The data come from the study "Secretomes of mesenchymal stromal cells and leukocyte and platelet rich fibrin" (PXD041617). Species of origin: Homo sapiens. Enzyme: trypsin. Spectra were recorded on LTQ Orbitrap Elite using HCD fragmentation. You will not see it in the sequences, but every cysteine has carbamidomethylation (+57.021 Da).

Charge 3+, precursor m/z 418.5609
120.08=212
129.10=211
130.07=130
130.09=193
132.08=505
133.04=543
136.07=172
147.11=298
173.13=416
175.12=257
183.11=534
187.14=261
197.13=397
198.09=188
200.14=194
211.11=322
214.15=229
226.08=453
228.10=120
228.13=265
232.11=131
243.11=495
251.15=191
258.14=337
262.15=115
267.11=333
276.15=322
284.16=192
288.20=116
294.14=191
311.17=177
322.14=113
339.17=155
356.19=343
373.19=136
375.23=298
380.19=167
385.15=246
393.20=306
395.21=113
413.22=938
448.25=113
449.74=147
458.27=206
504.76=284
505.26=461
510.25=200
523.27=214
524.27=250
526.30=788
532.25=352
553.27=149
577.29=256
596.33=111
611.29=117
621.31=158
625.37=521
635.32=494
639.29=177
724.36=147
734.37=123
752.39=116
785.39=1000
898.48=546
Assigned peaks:
y1-H2O+ 129.10
y1-NH3+ 130.09
imm. C(cam) 133.04
y1+ 147.11
a2+ 200.14
b2-NH3+ 211.11
b2+ 228.13
int. NQ 243.11
int. LH 251.15
y2-H2O+ 258.14
int. HE 267.11
y2+ 276.15
b3-NH3+ 339.17
b3+ 356.19
int. LHE 380.19
y6++ 393.20
y3-H2O+ 395.21
y3+ 413.22
y7++ 449.74
y8-H2O++ 504.76
y8-NH3++ 505.26
int. CVLH 510.25
y4+ 526.30
b5-H2O+ 611.29
y5+ 625.37
y6+ 785.39
y7+ 898.48
Sequence: LNQLCVLHEK
Match confidence: 0.99
PTMs: only the fixed ones | Chemical formula: C54H92N16O16S | Precursor error: +0.9 ppm | Intensity explained: 54% | Backbone bonds with an ion: 8 of 9 | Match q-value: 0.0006 | Protein: Albumin (ALB, P02768) | Residues: 481-490 | Peptide ends: one end was not made by the enzyme | Order not fixed by the main ion series: L1-N2